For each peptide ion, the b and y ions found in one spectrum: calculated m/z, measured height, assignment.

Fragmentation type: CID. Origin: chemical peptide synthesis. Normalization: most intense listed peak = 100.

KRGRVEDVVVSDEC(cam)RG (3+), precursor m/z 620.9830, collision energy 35
#1 232.140=1 = y(2)
#2 249.667=3 = b(4)++
#3 261.110=1 = y(4)++
#4 285.203=4 = b(2)
#5 299.201=2 = b(5)++
#6 342.225=1 = b(3)
#7 362.140=1 = y(6)++
#8 363.722=13 = b(6)++
#9 392.171=29 = y(3)
#10 421.236=100 = b(7)++
#11 461.208=2 = y(8)++
#12 470.770=12 = b(8)++
#13 498.326=8 = b(4)
#14 510.743=2 = y(9)++
#15 520.304=9 = b(9)++
#16 521.214=45 = y(4)
#17 568.256=3 = y(10)++
#18 569.838=17 = b(10)++
#19 597.394=5 = b(5)
#20 613.354=6 = b(11)++
#21 632.777=1 = y(11)++
#22 636.241=6 = y(5)
#23 670.868=74 = b(12)++
#24 723.273=20 = y(6)
#25 726.437=5 = b(6)
#26 735.389=56 = b(13)++
#27 760.362=2 = y(13)++
#28 788.873=11 = y(14)++
#29 815.404=8 = b(14)++
#30 822.341=17 = y(7)
#31 841.464=2 = b(7)
#32 893.455=1 = b(15)++
#33 921.409=9 = y(8)
#34 940.532=2 = b(8)
#35 1020.478=41 = y(9)
#36 1039.601=1 = b(9)
#37 1135.505=4 = y(10)
#38 1225.701=1 = b(11)
#39 1264.547=1 = y(11)
#40 1363.616=1 = y(12)

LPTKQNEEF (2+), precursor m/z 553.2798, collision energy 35
#1 166.086=5 = y(1)
#2 211.144=4 = b(2)
#3 295.129=3 = y(2)
#4 312.192=3 = b(3)
#5 341.698=1 = b(6)++
#6 397.688=4 = y(6)++
#7 406.219=4 = b(7)++
#8 424.171=1 = y(3)
#9 440.287=4 = b(4)
#10 448.211=6 = y(7)++
#11 470.740=56 = b(8)++
#12 496.738=100 = y(8)++
#13 538.214=2 = y(4)
#14 568.345=2 = b(5)
#15 666.273=3 = y(5)
#16 682.388=6 = b(6)
#17 794.368=9 = y(6)
#18 811.431=17 = b(7)
#19 895.416=16 = y(7)
#20 940.473=17 = b(8)
#21 992.468=5 = y(8)

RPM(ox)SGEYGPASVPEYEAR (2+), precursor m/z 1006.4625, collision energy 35
#1 401.197=3 = b(3)
#2 488.229=3 = b(4)
#3 511.251=1 = y(9)++
#4 538.262=78 = y(4)
#5 545.250=4 = b(5)
#6 575.253=2 = b(11)++
#7 588.288=1 = y(11)++
#8 667.305=2 = y(5)
#9 674.293=38 = b(6)
#10 734.341=1 = y(13)++
#11 762.852=8 = y(14)++
#12 764.357=46 = y(6)
#13 806.368=37 = y(15)++
#14 819.367=2 = b(15)++
#15 837.356=12 = b(7)
#16 863.426=17 = y(7)
#17 879.886=3 = y(16)++
#18 883.888=6 = b(16)++
#19 894.377=14 = b(8)
#20 919.407=5 = b(17)++
#21 928.412=12 = y(17)++
#22 950.458=14 = y(8)
#23 991.430=13 = b(9)
#24 1021.495=1 = y(9)
#25 1062.467=12 = b(10)
#26 1118.548=12 = y(10)
#27 1149.499=8 = b(11)
#28 1175.569=25 = y(11)
#29 1248.568=81 = b(12)
#30 1338.632=100 = y(12)
#31 1467.675=4 = y(13)
#32 1474.663=59 = b(14)
#33 1524.697=8 = y(14)
#34 1611.729=25 = y(15)
#35 1637.726=3 = b(15)
#36 1758.764=16 = y(16)
#37 1766.769=52 = b(16)
#38 1837.806=16 = b(17)
#39 1855.817=9 = y(17)

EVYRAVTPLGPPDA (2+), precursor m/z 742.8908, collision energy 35
#1 229.118=1 = b(2)
#2 302.135=3 = y(3)
#3 392.182=1 = b(3)
#4 399.187=20 = y(4)
#5 410.222=2 = b(7)++
#6 456.209=15 = y(5)
#7 515.290=3 = b(9)++
#8 548.283=5 = b(4)
#9 569.293=4 = y(6)
#10 592.327=5 = b(11)++
#11 619.320=5 = b(5)
#12 628.835=9 = y(12)++
#13 666.346=100 = y(7)
#14 678.370=4 = y(13)++
#15 698.367=48 = b(13)++
#16 718.388=56 = b(6)
#17 767.393=54 = y(8)
#18 819.436=89 = b(7)
#19 866.462=5 = y(9)
#20 916.489=1 = b(8)
#21 937.499=5 = y(10)
#22 1029.573=20 = b(9)
#23 1086.594=17 = b(10)
#24 1093.600=2 = y(11)
#25 1183.647=2 = b(11)
#26 1256.663=1 = y(12)
#27 1280.700=1 = b(12)
#28 1395.727=1 = b(13)

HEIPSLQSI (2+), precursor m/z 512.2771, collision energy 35
#1 219.134=44 = y(2)
#2 267.109=4 = b(2)
#3 339.184=5 = b(6)++
#4 347.193=15 = y(3)
#5 380.193=38 = b(3)
#6 403.214=19 = b(7)++
#7 446.730=100 = b(8)++
#8 460.277=3 = y(4)
#9 477.246=1 = b(4)
#10 547.309=1 = y(5)
#11 564.278=6 = b(5)
#12 644.361=45 = y(6)
#13 677.362=28 = b(6)
#14 757.445=1 = y(7)
#15 805.420=91 = b(7)
#16 886.488=1 = y(8)
#17 892.452=19 = b(8)

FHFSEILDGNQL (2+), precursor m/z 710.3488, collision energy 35
#1 260.160=3 = y(2)
#2 285.135=2 = b(2)
#3 374.203=2 = y(3)
#4 381.184=1 = b(6)++
#5 431.225=4 = y(4)
#6 432.203=3 = b(3)
#7 495.240=2 = b(8)++
#8 519.235=3 = b(4)
#9 546.252=11 = y(5)
#10 580.772=7 = b(10)++
#11 644.801=100 = b(11)++
#12 648.278=8 = b(5)
#13 659.336=16 = y(6)
#14 761.362=26 = b(6)
#15 772.420=6 = y(7)
#16 874.446=31 = b(7)
#17 901.463=3 = y(8)
#18 988.495=2 = y(9)
#19 989.473=18 = b(8)
#20 1046.494=6 = b(9)
#21 1135.563=1 = y(10)
#22 1160.537=11 = b(10)
#23 1272.622=1 = y(11)
#24 1288.596=2 = b(11)

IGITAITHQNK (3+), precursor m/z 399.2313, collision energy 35
#1 131.081=1 = y(2)++
#2 147.113=1 = y(1)
#3 171.113=7 = b(2)
#4 195.111=1 = y(3)++
#5 261.156=1 = y(2)
#6 263.640=1 = y(4)++
#7 284.197=2 = b(3)
#8 314.164=6 = y(5)++
#9 370.706=2 = y(6)++
#10 385.245=1 = b(4)
#11 389.214=1 = y(3)
#12 406.225=3 = y(7)++
#13 456.749=33 = y(8)++
#14 468.269=1 = b(9)++
#15 513.291=65 = y(9)++
#16 525.291=1 = b(10)++
#17 526.273=2 = y(4)
#18 541.801=100 = y(10)++
#19 569.366=1 = b(6)
#20 627.321=3 = y(5)
#21 670.413=1 = b(7)
#22 740.405=1 = y(6)
#23 807.472=1 = b(8)
#24 811.442=1 = y(7)
#25 912.490=1 = y(8)
#26 935.531=1 = b(9)

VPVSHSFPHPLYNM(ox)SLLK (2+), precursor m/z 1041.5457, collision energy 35
#1 296.197=1 = b(3)
#2 373.281=3 = y(3)
#3 383.229=1 = b(4)
#4 460.313=2 = y(4)
#5 494.754=1 = b(9)++
#6 520.288=9 = b(5)
#7 543.280=2 = b(10)++
#8 599.822=2 = b(11)++
#9 607.320=16 = b(6)
#10 607.348=16 = y(5)
#11 616.329=1 = y(10)++
#12 664.855=1 = y(11)++
#13 681.354=1 = b(12)++
#14 721.391=11 = y(6)
#15 738.375=5 = b(13)++
#16 738.389=5 = y(12)++
#17 754.388=45 = b(7)
#18 781.905=4 = y(13)++
#19 851.441=4 = b(8)
#20 855.409=10 = b(15)++
#21 884.455=18 = y(7)
#22 911.951=48 = b(16)++
#23 988.500=64 = b(9)
#24 997.539=4 = y(8)
#25 1085.553=2 = b(10)
#26 1094.591=59 = y(9)
#27 1198.637=17 = b(11)
#28 1231.650=6 = y(10)
#29 1328.703=100 = y(11)
#30 1361.700=18 = b(12)
#31 1475.743=32 = b(13)
#32 1475.771=32 = y(12)
#33 1562.804=23 = y(13)
#34 1622.778=5 = b(14)
#35 1699.862=3 = y(14)
#36 1709.810=3 = b(15)
#37 1822.895=4 = b(16)
#38 1885.963=2 = y(16)
#39 1935.979=2 = b(17)

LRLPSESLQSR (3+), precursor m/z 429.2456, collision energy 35
#1 175.119=5 = y(1)
#2 192.142=1 = b(3)++
#3 195.608=3 = y(3)++
#4 240.668=3 = b(4)++
#5 252.150=12 = y(4)++
#6 262.151=24 = y(2)
#7 270.192=4 = b(2)
#8 284.184=6 = b(5)++
#9 295.666=22 = y(5)++
#10 348.706=30 = b(6)++
#11 360.188=5 = y(6)++
#12 383.277=18 = b(3)
#13 390.210=100 = y(3)
#14 392.222=46 = b(7)++
#15 448.764=77 = b(8)++
#16 452.230=2 = y(8)++
#17 480.329=4 = b(4)
#18 503.294=24 = y(4)
#19 508.772=8 = y(9)++
#20 512.793=12 = b(9)++
#21 556.309=4 = b(10)++
#22 567.361=5 = b(5)
#23 586.823=3 = y(10)++
#24 590.326=26 = y(5)
#25 696.404=18 = b(6)
#26 719.368=1 = y(6)
#27 783.436=12 = b(7)
#28 896.520=1 = b(8)